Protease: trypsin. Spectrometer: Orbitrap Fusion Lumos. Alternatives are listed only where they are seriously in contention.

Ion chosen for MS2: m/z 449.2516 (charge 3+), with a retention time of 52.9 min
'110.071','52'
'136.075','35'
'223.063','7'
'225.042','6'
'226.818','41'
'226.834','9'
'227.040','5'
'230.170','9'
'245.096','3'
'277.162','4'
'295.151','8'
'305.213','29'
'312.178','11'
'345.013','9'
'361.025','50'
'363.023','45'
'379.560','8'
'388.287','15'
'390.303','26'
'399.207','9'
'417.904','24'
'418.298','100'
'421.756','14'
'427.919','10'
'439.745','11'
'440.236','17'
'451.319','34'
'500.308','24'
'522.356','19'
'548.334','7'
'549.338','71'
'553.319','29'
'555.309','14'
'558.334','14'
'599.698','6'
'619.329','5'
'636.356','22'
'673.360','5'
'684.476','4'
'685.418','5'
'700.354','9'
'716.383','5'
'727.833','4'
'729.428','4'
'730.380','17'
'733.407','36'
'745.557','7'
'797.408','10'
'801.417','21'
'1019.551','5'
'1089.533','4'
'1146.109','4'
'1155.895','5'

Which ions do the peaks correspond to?
y2 +HR = 312.178, y3 +Q = 440.236, y4 +L = 553.319, y4(2+) = 277.162, y5 +M[+15.9949] = 700.354, y6 +P = 797.408, y6(2+) = 399.207, b1 +[+304.2071]-I = 418.298, b2 +M = 549.338, y2-17 = 295.151, y5-64 = 636.356, y6-64 = 733.407, b4-64 = 729.428, a1 = 390.303, p-64(3+) = 427.919, imm(H) = 110.071, tag ion = 305.213

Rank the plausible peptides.
[+304.2071]-IMPM[+15.9949]LQHR
Certainty: near certain